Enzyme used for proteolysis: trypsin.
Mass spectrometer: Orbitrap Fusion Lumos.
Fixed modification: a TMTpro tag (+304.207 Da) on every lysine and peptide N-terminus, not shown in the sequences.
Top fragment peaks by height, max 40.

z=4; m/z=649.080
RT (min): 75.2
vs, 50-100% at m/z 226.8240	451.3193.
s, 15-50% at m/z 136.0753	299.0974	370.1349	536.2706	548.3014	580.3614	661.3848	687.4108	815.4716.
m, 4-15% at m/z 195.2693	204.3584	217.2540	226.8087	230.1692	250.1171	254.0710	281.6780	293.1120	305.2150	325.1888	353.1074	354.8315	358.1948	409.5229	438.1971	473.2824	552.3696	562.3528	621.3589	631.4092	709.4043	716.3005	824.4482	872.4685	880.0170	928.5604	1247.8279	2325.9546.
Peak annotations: {"y1 +K": 451.3193, "y2 +E": 580.3614, "y3 +E": 709.4043, "y4 +Y": 872.4685, "b2 +NE": 548.3014, "b3 +L": 661.3848, "b4 +Y": 824.4482, "y2-H2O": 562.3528, "y2-H2O 2+": 281.6780, "imm. Y": 136.0753, "whole tag": 305.2150}
Potential peptides:
#1 NELYESINYYQYEEK [99%]
Elemental formula: C106[13C]14H175N21[15N]4O38
Explained intensity: 37%
Backbone bonds with an ion: 7 of 14
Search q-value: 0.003
Order not fixed by the main ion series: N1-E2, E5-Q11